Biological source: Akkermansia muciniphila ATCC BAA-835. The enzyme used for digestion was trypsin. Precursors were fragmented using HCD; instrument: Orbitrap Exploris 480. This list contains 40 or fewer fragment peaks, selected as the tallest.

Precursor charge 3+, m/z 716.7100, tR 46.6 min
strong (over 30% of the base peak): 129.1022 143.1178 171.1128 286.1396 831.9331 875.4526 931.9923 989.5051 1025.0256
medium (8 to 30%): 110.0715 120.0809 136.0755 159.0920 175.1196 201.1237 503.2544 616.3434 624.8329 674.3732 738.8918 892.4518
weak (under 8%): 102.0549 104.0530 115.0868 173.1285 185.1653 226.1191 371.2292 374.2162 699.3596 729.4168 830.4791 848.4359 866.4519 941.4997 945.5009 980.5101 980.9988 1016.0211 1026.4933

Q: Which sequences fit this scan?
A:
1) VADLSWEVFRDTLLEQAR 99%

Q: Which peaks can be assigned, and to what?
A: y1 = 175.1196, y3 = 374.2162, y4 = 503.2544, y5 = 616.3434, y6 = 729.4168, y7 = 830.4791, y8 = 945.5009, y10++ = 624.8329, y11++ = 674.3732, y12++ = 738.8918, y13++ = 831.9331, y14++ = 875.4526, y15++ = 931.9923, y16++ = 989.5051, y17++ = 1025.0256, b2 = 171.1128, b3 = 286.1396, y14-H2O++ = 866.4519, y16-H2O++ = 980.5101, y16-NH3++ = 980.9988, y17-H2O++ = 1016.0211, a2 = 143.1178, int. LS-CO = 173.1285, int. LS = 201.1237, imm. E = 102.0549, imm. F = 120.0809, imm. W = 159.0920